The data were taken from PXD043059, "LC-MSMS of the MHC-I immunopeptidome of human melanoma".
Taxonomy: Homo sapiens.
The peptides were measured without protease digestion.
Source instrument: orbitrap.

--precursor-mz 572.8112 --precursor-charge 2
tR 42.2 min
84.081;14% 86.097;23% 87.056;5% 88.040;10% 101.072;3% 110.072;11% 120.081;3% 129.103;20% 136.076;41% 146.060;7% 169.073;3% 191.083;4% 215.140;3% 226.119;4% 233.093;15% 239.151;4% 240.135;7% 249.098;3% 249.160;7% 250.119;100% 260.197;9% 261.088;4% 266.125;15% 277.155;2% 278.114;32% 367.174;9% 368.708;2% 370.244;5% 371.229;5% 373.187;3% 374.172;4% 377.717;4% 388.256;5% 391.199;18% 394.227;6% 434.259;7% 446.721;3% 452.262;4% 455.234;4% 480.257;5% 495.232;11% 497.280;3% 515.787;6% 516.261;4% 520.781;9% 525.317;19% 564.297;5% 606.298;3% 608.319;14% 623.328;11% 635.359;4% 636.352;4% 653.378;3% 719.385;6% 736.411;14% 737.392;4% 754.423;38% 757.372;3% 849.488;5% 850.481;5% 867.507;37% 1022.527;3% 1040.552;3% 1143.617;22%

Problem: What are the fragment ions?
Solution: 250.119 a2; 136.076 immonium Y; 754.423 y6; 867.507 y7; 278.114 b2; 86.097 immonium L/I; 525.317 y4; 391.199 b3; 266.125 int(QH); 84.081 immonium K-NH3; 736.411 y6-H2O; 495.232 int(TQHQ); 110.072 immonium H; 260.197 y2; 367.174 int(TQH); 249.160 int(YL-CO); 434.259 y7++; 515.787 y8++; 480.257 int(LTQH); 371.229 y3-NH3; 388.256 y3; 850.481 y7-NH3; 564.297 parent-NH3++; 87.056 a1; 370.244 y3-H2O; 849.488 y7-H2O; 636.352 y5-NH3; 261.088 b2-NH3; 377.717 y6++; 737.392 y6-NH3; 374.172 b3-NH3; 101.072 immonium Q; 373.187 b3-H2O; 653.378 y5; 215.140 int(LT); 757.372 b6; 277.155 int(YL); 368.708 y6-H2O++

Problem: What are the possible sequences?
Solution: NYLTQHQKI - 99%

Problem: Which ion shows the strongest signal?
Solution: That peak, m/z 250.119, is a2: the first 2 residues (NY), charge 1+, minus CO.

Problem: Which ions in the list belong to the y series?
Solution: y2, y3, y4, y5, y6, y7 and y8.

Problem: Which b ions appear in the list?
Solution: b2, b3 and b6.

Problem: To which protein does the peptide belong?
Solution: Zinc finger protein 331 (ZNF331, Q9NQX6), residues 312 to 320.